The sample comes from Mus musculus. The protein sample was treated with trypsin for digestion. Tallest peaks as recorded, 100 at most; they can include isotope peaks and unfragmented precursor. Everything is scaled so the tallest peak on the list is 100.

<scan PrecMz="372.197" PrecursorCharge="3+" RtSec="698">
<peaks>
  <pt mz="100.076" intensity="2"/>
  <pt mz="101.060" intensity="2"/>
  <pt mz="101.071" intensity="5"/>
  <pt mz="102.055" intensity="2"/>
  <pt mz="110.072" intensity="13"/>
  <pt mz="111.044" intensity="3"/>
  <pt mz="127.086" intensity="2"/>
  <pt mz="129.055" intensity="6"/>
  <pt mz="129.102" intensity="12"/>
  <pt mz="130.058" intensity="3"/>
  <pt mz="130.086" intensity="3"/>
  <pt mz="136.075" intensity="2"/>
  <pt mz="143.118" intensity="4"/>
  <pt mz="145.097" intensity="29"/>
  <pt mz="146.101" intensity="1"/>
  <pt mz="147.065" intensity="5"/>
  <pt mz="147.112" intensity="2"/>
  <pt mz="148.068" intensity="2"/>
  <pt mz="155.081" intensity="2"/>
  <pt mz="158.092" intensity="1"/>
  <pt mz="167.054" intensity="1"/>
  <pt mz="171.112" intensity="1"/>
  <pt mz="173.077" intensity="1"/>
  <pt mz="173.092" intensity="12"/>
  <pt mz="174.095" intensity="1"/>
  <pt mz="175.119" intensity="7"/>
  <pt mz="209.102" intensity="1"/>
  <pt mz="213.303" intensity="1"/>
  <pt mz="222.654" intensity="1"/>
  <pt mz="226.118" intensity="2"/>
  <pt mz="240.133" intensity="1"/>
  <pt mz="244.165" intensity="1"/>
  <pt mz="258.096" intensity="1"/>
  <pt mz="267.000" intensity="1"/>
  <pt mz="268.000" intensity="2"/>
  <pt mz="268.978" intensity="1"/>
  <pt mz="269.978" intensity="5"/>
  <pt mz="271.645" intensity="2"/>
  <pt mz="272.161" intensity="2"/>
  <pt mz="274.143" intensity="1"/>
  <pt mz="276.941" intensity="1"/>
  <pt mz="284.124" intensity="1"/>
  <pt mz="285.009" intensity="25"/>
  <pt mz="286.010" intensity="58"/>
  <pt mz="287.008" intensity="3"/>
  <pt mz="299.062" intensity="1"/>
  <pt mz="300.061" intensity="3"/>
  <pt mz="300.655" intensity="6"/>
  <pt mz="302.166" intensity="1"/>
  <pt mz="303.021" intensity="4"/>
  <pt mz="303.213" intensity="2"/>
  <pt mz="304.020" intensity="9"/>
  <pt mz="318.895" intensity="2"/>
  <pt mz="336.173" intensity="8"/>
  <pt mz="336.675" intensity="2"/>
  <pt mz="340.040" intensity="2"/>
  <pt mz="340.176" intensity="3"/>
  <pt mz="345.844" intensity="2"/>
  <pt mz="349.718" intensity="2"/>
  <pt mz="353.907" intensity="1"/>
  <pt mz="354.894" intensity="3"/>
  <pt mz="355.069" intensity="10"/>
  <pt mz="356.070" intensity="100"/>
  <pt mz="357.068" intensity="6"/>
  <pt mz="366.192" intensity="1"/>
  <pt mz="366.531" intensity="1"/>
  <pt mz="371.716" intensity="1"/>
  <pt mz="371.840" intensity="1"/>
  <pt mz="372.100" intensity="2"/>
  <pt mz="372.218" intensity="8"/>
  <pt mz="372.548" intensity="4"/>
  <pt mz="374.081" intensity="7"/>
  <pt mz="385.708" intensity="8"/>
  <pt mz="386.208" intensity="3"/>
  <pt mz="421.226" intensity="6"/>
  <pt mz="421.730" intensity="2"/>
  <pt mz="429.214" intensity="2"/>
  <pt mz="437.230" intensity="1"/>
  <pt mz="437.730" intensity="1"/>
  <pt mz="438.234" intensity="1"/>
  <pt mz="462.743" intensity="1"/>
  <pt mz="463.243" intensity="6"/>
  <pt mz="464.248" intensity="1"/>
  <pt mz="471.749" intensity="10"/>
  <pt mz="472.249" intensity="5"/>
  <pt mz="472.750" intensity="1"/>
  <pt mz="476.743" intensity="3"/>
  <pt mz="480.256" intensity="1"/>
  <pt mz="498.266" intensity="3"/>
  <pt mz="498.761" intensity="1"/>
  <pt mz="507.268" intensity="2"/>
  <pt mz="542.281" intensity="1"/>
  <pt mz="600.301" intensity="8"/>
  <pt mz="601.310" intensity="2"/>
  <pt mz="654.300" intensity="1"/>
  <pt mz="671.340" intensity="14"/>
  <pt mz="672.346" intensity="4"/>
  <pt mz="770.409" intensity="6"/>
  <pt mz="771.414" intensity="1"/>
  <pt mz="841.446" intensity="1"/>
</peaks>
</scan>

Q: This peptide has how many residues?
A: It has 10 residues.

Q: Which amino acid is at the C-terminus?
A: Arginine, i.e. R.

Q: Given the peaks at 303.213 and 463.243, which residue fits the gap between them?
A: Subtraction gives 160.030, which matches the residue mass of cysteine (C) with carbamidomethylation (160.031).

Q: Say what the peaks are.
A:
145.097  a2
671.340  y5
110.072  Imm-H
173.092  b2
471.749  y8++
600.301  y4
385.708  y6++
336.173  y5++
175.119  y1
300.655  y4++
770.409  y6
421.226  y7++
463.243  y3
472.249  y8++ M+1
672.346  y5 M+1
498.266  y9-H2O++
386.208  y6++ M+1
421.730  y7++ M+1
507.268  y9++
155.081  b2-H2O
336.675  y5++ M+1
303.213  y2
601.310  y4 M+1
272.161  int(TAV)
464.248  y3 M+1
472.750  y8++ M+2
146.101  a2 M+1
771.414  y6 M+1
498.761  y9-NH3++
841.446  y7
462.743  y8-H2O++
174.095  b2 M+1
366.192  precursor-H2O+++
158.092  y1-NH3
274.143  b3

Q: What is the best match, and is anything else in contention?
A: TATAVAHC[+57.0215]KR (high)

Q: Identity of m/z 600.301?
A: Identity of m/z 600.301: y4 - the last 4 residues (HCKR), charge 1+.

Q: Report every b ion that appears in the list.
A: b2 and b3.

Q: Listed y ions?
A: y1, y2, y3, y4, y5, y6, y7, y8 and y9.